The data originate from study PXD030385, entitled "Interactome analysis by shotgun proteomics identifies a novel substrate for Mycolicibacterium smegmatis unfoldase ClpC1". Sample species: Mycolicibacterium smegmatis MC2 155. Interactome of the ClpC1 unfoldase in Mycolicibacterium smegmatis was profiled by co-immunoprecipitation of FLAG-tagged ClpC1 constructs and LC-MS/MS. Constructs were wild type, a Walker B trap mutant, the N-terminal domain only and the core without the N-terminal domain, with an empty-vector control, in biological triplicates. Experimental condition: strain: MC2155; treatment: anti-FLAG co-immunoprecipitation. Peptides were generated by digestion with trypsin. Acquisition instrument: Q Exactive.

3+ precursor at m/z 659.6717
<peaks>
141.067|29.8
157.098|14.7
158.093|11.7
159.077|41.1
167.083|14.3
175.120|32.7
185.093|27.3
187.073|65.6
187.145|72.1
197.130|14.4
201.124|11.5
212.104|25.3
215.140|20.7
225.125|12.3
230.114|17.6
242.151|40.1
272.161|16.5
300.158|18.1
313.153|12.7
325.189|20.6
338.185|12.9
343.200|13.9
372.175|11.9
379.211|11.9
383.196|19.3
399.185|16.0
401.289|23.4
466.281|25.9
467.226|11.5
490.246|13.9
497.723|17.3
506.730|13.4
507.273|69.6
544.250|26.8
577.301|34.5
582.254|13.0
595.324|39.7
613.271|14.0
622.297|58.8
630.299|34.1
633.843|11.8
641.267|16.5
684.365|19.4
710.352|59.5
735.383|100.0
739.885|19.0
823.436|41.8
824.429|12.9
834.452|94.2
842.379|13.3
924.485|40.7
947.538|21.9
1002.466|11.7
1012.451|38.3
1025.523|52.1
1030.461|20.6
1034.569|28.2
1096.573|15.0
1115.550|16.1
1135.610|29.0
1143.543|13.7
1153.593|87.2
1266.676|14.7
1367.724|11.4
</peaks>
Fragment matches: 175.120: y1; 379.211: y3; 507.273: y4; 622.297: y5; 735.383: y6; 834.452: y7; 947.538: y8; 1034.569: y9; 1135.610: y10; 544.250: b6; 842.379: b9; 1030.461: b11; 1143.543: b12; 158.093: y1-NH3; 490.246: y4-NH3; 641.267: b7-NH3; 1012.451: b11-H2O; 506.730: b11-H2O^2; 1002.466: a11; 1115.550: a12
Suggested sequence: RGGESGNPSTSLVLDQFGR (prob. 99%)
Mass error: +11.2 ppm; Intensity explained: 36%; Bonds covered: 10 of 18; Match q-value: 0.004; Organism: Mycolicibacterium smegmatis; Peptide ends: one end was not made by the enzyme; Order not fixed by the main ion series: R1-G6, N7-S9, F17-G18